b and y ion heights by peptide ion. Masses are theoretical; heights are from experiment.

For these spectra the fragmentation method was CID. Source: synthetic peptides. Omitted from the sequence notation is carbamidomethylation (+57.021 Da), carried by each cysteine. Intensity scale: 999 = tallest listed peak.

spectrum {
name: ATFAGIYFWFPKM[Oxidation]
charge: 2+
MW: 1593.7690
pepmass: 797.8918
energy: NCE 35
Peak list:
1429.730|52 <b12>
1422.692|39 <y11>
1301.635|39 <b11>
1275.623|91 <y10>
1204.586|999 <y9>
1147.564|91 <y8>
1057.514|376 <b9>
1034.480|623 <y7>
871.435|506 <b8>
762.373|298 <y12 2+>
724.366|597 <b7>
715.369|143 <b12 2+>
711.849|272 <y11 2+>
638.315|104 <y10 2+>
574.286|39 <y8 2+>
561.303|143 <b6>
538.269|818 <y4>
517.744|39 <y7 2+>
448.219|39 <b5>
436.212|13 <y6 2+>
391.201|714 <y3>
320.160|26 <b3>
294.148|78 <y2>
}

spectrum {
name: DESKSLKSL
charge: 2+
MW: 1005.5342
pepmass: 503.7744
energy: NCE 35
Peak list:
875.447|60 <b8>
788.415|839 <b7>
762.472|569 <y7>
675.440|190 <y6>
660.320|320 <b6>
547.236|509 <b5>
460.313|160 <y4>
446.261|529 <y8 2+>
438.227|669 <b8 2+>
394.711|70 <b7 2+>
381.740|999 <y7 2+>
347.229|180 <y3>
338.224|30 <y6 2+>
332.109|90 <b3>
245.077|340 <b2>
219.134|509 <y2>
}

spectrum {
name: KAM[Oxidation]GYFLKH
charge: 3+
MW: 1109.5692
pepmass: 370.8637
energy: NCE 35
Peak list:
827.412|104 <b7>
764.409|83 <y6>
714.328|83 <b6>
567.260|354 <b5>
544.324|479 <y4>
491.744|999 <y8 2+>
456.226|270 <y7 2+>
404.196|208 <b4>
397.256|624 <y3>
382.708|83 <y6 2+>
354.197|62 <y5 2+>
347.175|42 <b3>
284.172|187 <y2>
272.666|479 <y4 2+>
199.132|125 <y3 2+>
156.077|728 <y1>
}

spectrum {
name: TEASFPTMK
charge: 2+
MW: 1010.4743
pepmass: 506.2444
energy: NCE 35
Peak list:
865.376|10 <b8>
781.391|999 <y7>
710.354|240 <y6>
623.322|110 <y5>
536.235|20 <b5>
476.254|100 <y4>
391.199|10 <y7 2+>
389.167|40 <b4>
379.201|10 <y3>
302.135|90 <b3>
231.098|370 <b2>
}

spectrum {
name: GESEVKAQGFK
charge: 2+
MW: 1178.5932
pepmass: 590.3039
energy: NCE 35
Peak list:
1033.495|110 <b10>
993.536|170 <y9>
906.504|80 <y8>
886.427|40 <b9>
829.405|90 <b8>
777.462|350 <y7>
701.346|70 <b7>
678.393|490 <y6>
561.793|30 <y10 2+>
550.298|440 <y5>
502.214|80 <b5>
497.272|999 <y9 2+>
479.261|80 <y4>
453.756|50 <y8 2+>
403.146|60 <b4>
389.235|110 <y7 2+>
351.203|120 <y3>
339.700|20 <y6 2+>
294.181|30 <y2>
274.103|40 <b3>
187.071|50 <b2>
}

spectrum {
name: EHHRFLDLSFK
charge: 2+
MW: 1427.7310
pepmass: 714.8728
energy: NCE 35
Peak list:
1282.633|70 <b10>
1162.637|100 <y9>
1135.564|60 <b9>
1048.532|130 <b8>
1025.578|50 <y8>
935.448|999 <b7>
869.477|60 <y7>
820.421|100 <b6>
707.337|40 <b5>
650.352|559 <y10 2+>
641.820|110 <b10 2+>
609.324|90 <y5>
581.822|140 <y9 2+>
568.286|120 <b9 2+>
560.269|30 <b4>
524.770|40 <b8 2+>
494.297|809 <y4>
468.228|30 <b7 2+>
404.168|10 <b3>
381.213|110 <y3>
294.181|80 <y2>
267.109|40 <b2>
}

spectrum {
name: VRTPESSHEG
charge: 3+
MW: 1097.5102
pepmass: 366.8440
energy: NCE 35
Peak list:
645.247|27 <y6>
583.320|108 <b5>
516.205|985 <y5>
512.246|27 <b9 2+>
500.228|122 <y9 2+>
447.725|67 <b8 2+>
429.173|203 <y4>
422.178|67 <y8 2+>
357.224|175 <b3>
342.141|95 <y3>
335.680|283 <b6 2+>
323.127|13 <y6 2+>
292.164|999 <b5 2+>
258.606|216 <y5 2+>
256.177|175 <b2>
227.642|95 <b4 2+>
215.090|13 <y4 2+>
205.082|54 <y2>
}

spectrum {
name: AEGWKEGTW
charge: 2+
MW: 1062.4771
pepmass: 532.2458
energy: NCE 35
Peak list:
863.405|999 <y7>
859.394|240 <b8>
806.383|110 <y6>
758.347|40 <b7>
701.325|50 <b6>
620.304|370 <y5>
572.283|20 <b5>
496.727|50 <y8 2+>
492.209|70 <y4>
444.188|140 <b4>
432.206|120 <y7 2+>
430.201|70 <b8 2+>
403.695|10 <y6 2+>
363.166|20 <y3>
306.145|50 <y2>
258.108|70 <b3>
205.097|150 <y1>
201.087|290 <b2>
}

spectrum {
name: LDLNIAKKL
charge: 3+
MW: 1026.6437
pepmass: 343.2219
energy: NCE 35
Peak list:
459.329|20 <y4>
457.787|999 <y8 2+>
448.782|20 <b8 2+>
400.274|609 <y7 2+>
230.168|10 <y4 2+>
229.118|100 <b2>
}

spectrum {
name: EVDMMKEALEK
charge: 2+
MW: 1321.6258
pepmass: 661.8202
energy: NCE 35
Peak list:
1176.527|428 <b10>
1094.522|571 <y9>
1047.485|143 <b9>
979.495|285 <y8>
863.364|143 <b7>
848.455|571 <y7>
717.414|571 <y6>
597.299|571 <y10 2+>
589.319|428 <y5>
547.765|999 <y9 2+>
490.251|428 <y8 2+>
460.277|285 <y4>
}

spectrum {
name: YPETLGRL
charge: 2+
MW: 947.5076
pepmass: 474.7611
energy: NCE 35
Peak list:
817.420|10 <b7>
785.452|90 <y7>
688.399|330 <y6>
604.298|30 <b5>
559.356|210 <y5>
491.214|20 <b4>
458.309|120 <y4>
409.214|110 <b7 2+>
393.229|999 <y7 2+>
390.166|90 <b3>
345.224|180 <y3>
288.203|10 <y2>
261.123|110 <b2>
229.658|10 <y4 2+>
}

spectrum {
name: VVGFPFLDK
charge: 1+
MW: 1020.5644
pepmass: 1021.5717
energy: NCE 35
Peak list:
922.503|50 <y8>
875.466|140 <b8>
823.435|589 <y7>
766.413|100 <y6>
760.439|110 <b7>
647.355|70 <b6>
619.345|999 <y5>
522.292|40 <y4>
500.287|10 <b5>
403.234|20 <b4>
375.224|80 <y3>
}

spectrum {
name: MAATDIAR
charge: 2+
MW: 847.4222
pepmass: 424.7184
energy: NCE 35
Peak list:
717.389|300 <y7>
674.318|20 <b7>
646.352|999 <y6>
603.281|40 <b6>
575.315|290 <y5>
490.197|50 <b5>
474.267|140 <y4>
375.170|80 <b4>
359.240|80 <y3>
323.680|190 <y6 2+>
274.122|150 <b3>
246.156|100 <y2>
203.085|350 <b2>
175.119|220 <y1>
}

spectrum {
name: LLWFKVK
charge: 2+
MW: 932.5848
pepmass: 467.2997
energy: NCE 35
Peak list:
820.508|50 <y6>
787.487|50 <b6>
707.424|999 <y5>
688.418|10 <b5>
560.323|30 <b4>
521.345|180 <y4>
413.255|50 <b3>
410.758|130 <y6 2+>
374.276|40 <y3>
354.216|230 <y5 2+>
246.181|20 <y2>
227.175|210 <b2>
147.113|10 <y1>
}